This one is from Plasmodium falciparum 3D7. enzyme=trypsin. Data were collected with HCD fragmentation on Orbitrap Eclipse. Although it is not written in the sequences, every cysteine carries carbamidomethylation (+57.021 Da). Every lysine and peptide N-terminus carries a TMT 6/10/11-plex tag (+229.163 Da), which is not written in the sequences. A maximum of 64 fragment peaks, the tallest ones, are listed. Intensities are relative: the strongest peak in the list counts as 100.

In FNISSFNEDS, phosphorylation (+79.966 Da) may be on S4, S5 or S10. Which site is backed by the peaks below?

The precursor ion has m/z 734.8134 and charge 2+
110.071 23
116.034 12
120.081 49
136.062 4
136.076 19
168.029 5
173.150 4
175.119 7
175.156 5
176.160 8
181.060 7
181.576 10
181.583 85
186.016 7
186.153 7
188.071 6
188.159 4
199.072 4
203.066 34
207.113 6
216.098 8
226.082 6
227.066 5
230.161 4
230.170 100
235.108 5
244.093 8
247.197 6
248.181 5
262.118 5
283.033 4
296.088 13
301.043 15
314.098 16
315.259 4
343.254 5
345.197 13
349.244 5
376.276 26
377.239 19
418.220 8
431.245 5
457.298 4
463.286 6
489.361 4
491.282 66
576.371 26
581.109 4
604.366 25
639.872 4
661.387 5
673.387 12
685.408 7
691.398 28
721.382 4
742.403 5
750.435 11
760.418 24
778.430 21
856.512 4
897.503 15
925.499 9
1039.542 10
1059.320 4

So it is S10: FNISSFNEDS(+79.97). Take y2 at 301.043, b5 at 778.430 and b7 at 1039.542: this evidence fits S10 and not S5. Supporting ion data: y2 at 301.043, b4 at 691.398 and b5 at 778.430. Fit: S10, not S4.

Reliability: confident
Peak labels:
imm(F)	120.081
y1	186.016
y2-98	203.066
internal SF-28	207.113
internal NE-28	216.098
internal NE-18	226.082
cleaved tag	230.170
internal SF	235.108
internal NE	244.093
internal FN	262.118
y2-18	283.033
y2	301.043
a1	349.244
b1	377.239
a2	463.286
b2	491.282
a3	576.371
b3	604.366
b4-18	673.387
b4	691.398
a5	750.435
b5-18	760.418
b5	778.430
a6	897.503
b6	925.499
b7	1039.542